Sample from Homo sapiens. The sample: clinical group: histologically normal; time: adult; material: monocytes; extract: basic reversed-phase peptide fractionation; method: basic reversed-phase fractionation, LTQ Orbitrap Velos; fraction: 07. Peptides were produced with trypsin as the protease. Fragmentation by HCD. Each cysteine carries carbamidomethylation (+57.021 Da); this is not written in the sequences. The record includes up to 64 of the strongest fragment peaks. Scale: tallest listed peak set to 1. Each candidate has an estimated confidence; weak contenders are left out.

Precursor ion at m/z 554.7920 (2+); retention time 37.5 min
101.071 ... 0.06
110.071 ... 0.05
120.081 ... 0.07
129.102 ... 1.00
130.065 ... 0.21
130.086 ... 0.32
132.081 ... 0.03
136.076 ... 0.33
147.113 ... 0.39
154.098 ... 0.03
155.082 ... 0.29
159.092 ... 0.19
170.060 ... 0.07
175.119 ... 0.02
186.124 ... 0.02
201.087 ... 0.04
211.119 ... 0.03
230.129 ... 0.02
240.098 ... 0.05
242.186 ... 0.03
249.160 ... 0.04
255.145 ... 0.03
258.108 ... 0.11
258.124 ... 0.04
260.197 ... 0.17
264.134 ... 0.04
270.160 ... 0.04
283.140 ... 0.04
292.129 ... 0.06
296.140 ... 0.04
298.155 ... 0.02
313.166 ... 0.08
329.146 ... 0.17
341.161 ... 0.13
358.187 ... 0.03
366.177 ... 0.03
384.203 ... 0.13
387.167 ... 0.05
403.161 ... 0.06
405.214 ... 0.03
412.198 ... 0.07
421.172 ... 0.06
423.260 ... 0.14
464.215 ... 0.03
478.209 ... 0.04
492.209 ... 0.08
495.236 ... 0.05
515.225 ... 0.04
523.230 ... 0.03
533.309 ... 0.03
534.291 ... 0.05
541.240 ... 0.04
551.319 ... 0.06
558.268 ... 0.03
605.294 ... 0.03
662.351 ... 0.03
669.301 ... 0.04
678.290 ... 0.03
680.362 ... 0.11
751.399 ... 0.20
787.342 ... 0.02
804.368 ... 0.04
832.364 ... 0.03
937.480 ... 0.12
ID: [Carbamyl]-KWAEQYLK [0.99]
Modified residues: carbamylation on the N-terminus
Molecular formula: C52H77N13O14
Share of listed intensity explained: 74%
Bonds covered: 7 of 7
From protein: Endoplasmic reticulum resident protein 29 (ERP29, P30040)
Residues: 197-204
Organism: Homo sapiens
Precursor neutral mass: 1107.569 Da
Stretches of unproven order: none
Fragment ions: 147.113 is y1 | 260.197 is y2 | 423.260 is y3 | 551.319 is y4 | 680.362 is y5 | 751.399 is y6 | 937.480 is y7 | 358.187 is b2 | 558.268 is b4 | 129.102 is y1-H2O | 130.086 is y1-NH3 | 242.186 is y2-H2O | 533.309 is y4-H2O | 534.291 is y4-NH3 | 662.351 is y5-H2O | 341.161 is b2-NH3 | 412.198 is b3-NH3 | 541.240 is b4-NH3 | 669.301 is b5-NH3 | 832.364 is b6-NH3 | 201.087 is int. AE | 230.129 is int. WA-CO | 240.098 is int. EQ-H2O | 258.108 is int. EQ | 258.124 is int. WA | 264.134 is int. QY-CO | 292.129 is int. QY | 329.146 is int. AEQ | 387.167 is int. WAE | 403.161 is int. EQY-H2O | 405.214 is int. QYL | 421.172 is int. EQY | 492.209 is int. AEQY | 515.225 is int. WAEQ | 101.071 is imm. Q | 136.076 is imm. Y | 159.092 is imm. W